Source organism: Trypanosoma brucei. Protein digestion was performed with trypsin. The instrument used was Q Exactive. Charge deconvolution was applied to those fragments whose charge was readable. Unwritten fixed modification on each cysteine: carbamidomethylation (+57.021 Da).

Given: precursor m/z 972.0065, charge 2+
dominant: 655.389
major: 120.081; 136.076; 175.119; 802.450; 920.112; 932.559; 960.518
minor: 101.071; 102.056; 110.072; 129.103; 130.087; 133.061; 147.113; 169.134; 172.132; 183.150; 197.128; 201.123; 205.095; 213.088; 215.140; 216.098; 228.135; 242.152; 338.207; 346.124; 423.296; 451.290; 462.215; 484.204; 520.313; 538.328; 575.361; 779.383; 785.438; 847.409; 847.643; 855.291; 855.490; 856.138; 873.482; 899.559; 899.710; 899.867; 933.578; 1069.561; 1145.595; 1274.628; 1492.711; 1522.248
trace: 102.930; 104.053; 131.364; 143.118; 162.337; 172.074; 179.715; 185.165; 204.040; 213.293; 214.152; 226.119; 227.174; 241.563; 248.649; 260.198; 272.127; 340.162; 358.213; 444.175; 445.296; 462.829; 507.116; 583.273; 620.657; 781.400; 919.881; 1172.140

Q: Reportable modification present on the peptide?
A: Yes, the following: cyclisation to pyroglutamate on the N-terminus.

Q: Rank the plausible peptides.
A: (pyro)-QLLISMEGQSAFPGNVLR, 0.99

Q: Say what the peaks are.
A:
101.071,imm. Q
104.053,imm. M
120.081,imm. F
175.119,y1
197.128,a2
201.123,internal-IS
216.098,internal-QS
227.174,internal-LL
338.207,b3
423.296,a4
451.290,b4
520.313,b5-H2O
538.328,b5
655.389,y6
785.438,y7-NH3
802.450,y7
873.482,y8
960.518,y9
1145.595,y11
1274.628,y12
1492.711,y14

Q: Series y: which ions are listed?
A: y1, y6, y7, y8, y9, y11, y12 and y14.

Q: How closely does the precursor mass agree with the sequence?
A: From the calculated m/z, 972.0064, an error of +0.1 ppm follows.

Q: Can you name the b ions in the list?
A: b3, b4 and b5.